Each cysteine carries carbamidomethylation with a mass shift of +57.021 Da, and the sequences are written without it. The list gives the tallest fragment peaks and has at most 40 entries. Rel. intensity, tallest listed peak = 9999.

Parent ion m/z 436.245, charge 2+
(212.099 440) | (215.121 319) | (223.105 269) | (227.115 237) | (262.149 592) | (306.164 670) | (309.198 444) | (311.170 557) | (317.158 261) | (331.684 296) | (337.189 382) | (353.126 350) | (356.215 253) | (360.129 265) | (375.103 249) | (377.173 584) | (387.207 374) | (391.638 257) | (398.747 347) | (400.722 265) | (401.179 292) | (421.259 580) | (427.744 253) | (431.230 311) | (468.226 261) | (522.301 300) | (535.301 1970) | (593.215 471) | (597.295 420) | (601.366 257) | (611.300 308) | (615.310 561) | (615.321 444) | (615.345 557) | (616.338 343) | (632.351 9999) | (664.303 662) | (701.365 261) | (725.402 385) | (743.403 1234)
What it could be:
  [Gln->pyro-Glu]-QKPNVFR	medium
Observed mass: 870.475 Da
Peak identities: 632.351 is y5 | 535.301 is y4 | 421.259 is y3 | 311.170 is int PNV | 615.321 is y5-NH3 | 337.189 is b3 | 223.105 is b2-NH3

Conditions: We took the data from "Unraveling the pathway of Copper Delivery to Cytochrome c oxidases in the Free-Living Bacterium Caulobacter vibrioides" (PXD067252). In terms of species, the sample is from Caulobacter vibrioides NA1000. Sample conditions: strain: NA1000; material: whole cells. Enzymatic digestion was performed using trypsin. Instrument used: timsTOF Pro.